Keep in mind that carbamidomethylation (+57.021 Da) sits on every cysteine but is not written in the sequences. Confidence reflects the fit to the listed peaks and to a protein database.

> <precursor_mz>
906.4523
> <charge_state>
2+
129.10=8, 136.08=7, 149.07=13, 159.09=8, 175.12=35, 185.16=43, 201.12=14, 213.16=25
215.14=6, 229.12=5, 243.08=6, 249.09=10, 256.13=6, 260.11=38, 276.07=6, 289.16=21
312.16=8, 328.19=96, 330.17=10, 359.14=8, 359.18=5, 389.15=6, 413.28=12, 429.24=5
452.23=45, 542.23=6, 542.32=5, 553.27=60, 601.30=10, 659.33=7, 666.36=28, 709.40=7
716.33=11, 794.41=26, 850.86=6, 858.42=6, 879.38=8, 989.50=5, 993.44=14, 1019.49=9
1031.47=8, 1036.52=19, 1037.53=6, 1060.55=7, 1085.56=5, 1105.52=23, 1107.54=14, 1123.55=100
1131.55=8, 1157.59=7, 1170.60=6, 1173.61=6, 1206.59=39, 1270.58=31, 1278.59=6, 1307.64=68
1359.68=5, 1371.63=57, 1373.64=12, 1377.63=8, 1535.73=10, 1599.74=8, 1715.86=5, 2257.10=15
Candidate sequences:
1. LVDITM[Oxidation]SQNQLTYNR (confidence 0.50)
2. LVDITM[Oxidation]SQNQITYNR (confidence 0.50)
These differ only by I and L, which have the same mass.
Measured neutral mass: 1810.890 Da
Ions assigned, taking the likeliest candidate: [(175.12, "y1"), (289.16, "y2"), (452.23, "y3"), (553.27, "y4"), (666.36, "y5"), (794.41, "y6"), (1036.52, "y8"), (1123.55, "y9"), (1270.58, "y10"), (1371.63, "y11"), (1599.74, "y13"), (213.16, "b2"), (328.19, "b3"), (542.32, "b5"), (1019.49, "y8-NH3"), (1206.59, "y10-CH4SO"), (1307.64, "y11-CH4SO"), (1535.73, "y13-CH4SO"), (185.16, "a2"), (201.12, "DI-CO internal"), (215.14, "IT internal"), (229.12, "DI internal"), (249.09, "TM[Oxidation] internal"), (312.16, "DIT-H2O internal"), (330.17, "DIT internal"), (429.24, "VDIT internal"), (136.08, "immonium Y"), (1037.53, "y8 isotope")]

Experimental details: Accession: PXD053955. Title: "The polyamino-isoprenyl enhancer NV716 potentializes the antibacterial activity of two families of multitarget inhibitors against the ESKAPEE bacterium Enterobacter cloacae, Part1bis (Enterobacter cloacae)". The specimen is from Enterobacter cloacae. Cleaved with trypsin. The experiment used Q Exactive Plus as its mass spectrometer. Multiply charged fragments may be listed at their singly charged m/z, since the data were charge-deconvoluted.